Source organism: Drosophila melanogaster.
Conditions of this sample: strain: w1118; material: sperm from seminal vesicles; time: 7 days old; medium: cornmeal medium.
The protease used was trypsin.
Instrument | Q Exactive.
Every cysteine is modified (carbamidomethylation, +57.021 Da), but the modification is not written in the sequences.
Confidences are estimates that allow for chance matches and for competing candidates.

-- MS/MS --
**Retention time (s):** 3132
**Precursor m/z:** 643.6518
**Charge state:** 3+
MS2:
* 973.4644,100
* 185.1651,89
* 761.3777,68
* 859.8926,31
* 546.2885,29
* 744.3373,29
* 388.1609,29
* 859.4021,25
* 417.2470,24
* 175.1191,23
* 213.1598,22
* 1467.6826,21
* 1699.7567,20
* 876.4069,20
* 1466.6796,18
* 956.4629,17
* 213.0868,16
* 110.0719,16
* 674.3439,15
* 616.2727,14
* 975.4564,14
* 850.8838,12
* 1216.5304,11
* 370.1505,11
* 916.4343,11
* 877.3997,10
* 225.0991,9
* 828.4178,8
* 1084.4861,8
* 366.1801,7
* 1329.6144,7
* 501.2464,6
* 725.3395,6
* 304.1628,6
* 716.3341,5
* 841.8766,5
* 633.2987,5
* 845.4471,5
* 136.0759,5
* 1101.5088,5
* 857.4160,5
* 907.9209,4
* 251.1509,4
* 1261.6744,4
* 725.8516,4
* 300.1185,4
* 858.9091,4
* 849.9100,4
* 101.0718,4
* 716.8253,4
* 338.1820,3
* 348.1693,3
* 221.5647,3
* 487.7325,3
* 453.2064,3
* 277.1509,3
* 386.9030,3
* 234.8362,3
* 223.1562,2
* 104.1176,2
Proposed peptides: {"VLYSHLDQPDSQEIER": "near certain, 99%"}
Error: +3.1 ppm
Intensity explained: 73%
Protein match: Aconitate hydratase, mitochondrial (mAcon2, Q8T4D6)
Residues: 67-82
Observed mass: 1927.934 Da
Order not shown by the fragments: V1-L2, Y3-S4
Peaks accounted for: y8+ (973.4644), a2+ (185.1651), y6+ (761.3777), y4+ (546.2885), internal YSH (388.1609), y3+ (417.2470), y1+ (175.1191), b2+ (213.1598), y12+ isotope (1467.6826), y14-NH3+ (1699.7567), y7+ (876.4069), y12+ (1466.6796), internal PD (213.0868), H immonium (110.0719), y5+ (674.3439), y10+ (1216.5304), internal YSH-H2O (370.1505), internal SH (225.0991), b7+ (828.4178), y9-NH3+ (1084.4861), internal HLD (366.1801), y11+ (1329.6144), internal LYSH (501.2464), y12-NH3++ (725.3395), y2+ (304.1628), Y immonium (136.0759), y9+ (1101.5088), internal HL (251.1509), internal PDS (300.1185), y14++ (858.9091), Q immonium (101.0718), internal SHL (338.1820), internal SHLD (453.2064), internal HL-CO (223.1562)